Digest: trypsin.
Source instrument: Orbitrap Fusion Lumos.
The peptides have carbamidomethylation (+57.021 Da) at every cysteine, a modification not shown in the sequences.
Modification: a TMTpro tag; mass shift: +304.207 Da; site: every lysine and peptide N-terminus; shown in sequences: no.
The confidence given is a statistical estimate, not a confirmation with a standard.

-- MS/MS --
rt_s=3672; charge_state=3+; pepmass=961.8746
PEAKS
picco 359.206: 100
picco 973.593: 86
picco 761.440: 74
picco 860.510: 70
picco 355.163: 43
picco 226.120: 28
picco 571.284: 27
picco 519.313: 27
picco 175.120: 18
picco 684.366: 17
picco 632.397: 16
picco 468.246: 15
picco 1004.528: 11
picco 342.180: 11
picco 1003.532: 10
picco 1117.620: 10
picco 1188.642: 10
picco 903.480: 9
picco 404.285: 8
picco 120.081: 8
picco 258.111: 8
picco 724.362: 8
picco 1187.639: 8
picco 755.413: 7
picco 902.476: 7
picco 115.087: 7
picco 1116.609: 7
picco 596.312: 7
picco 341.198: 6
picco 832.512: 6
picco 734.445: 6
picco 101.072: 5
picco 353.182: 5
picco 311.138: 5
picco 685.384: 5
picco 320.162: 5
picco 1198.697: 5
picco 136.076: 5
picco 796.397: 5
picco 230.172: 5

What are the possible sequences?
1. VDIEVLPQELQQALTFALPDPSR: highly likely

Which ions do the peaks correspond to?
[(101.072, "Imm-Q"), (120.081, "Imm-F"), (175.120, "y1"), (226.120, "internal PQ"), (258.111, "internal QE"), (320.162, "internal TFA"), (341.198, "y3-H2O"), (342.180, "y3-NH3"), (355.163, "internal PQE"), (359.206, "y3"), (404.285, "b1"), (468.246, "internal LPQE"), (519.313, "b2"), (571.284, "y5"), (632.397, "b3"), (684.366, "y6"), (724.362, "internal PQELQQ"), (755.413, "y7"), (761.440, "b4"), (832.512, "a5"), (860.510, "b5"), (902.476, "y8"), (973.593, "b6"), (1003.532, "y9"), (1004.528, "y9 M+1"), (1116.609, "y10"), (1187.639, "y11"), (1188.642, "y11 M+1"), (1198.697, "b8")]

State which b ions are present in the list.
b1, b2, b3, b4, b5, b6 and b8.

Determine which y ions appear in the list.
y1, y3, y5, y6, y7, y8, y9, y10 and y11.

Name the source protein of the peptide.
MAP kinase-activating death domain protein (Madd, Q80U28), residues 266 to 288.